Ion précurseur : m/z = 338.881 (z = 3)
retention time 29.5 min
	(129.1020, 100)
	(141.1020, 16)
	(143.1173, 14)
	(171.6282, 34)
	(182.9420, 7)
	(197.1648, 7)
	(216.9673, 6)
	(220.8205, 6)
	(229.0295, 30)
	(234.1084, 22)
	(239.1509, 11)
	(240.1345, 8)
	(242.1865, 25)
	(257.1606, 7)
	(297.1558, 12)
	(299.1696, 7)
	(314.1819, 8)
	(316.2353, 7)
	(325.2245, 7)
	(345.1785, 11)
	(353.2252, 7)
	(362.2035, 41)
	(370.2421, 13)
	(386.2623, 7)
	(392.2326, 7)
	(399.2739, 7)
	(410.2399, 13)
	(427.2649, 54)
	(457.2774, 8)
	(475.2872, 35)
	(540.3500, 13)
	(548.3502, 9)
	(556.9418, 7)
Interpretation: KQIGIIKTN
Posterior probability: 99%
Alternatives: none
Mods: none; Monoisotopic mass: 1013.6233 Da; Matched intensity: 49%; Cleavages seen: 6 of 8; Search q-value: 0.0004; Precursor neutral mass: 1013.621 Da
Identified fragments: 234.11 = y2, 239.15 = b2-H2O, 240.13 = b2-NH3, 242.19 = internal IK, 257.16 = b2, 299.17 = internal QIG, 345.18 = y3-NH3, 362.20 = y3, 370.24 = b3, 399.27 = a4, 410.24 = b4-NH3, 427.26 = b4, 457.28 = y4-H2O, 475.29 = y4, 540.35 = b5

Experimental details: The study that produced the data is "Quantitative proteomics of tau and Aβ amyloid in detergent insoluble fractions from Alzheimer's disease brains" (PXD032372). Biological source: Homo sapiens. Conditions of this sample: material: frontal cortex; clinical group: Alzheimer's disease. The peptides result from digestion with Lys-N. Spectra were recorded on Orbitrap Eclipse using HCD fragmentation.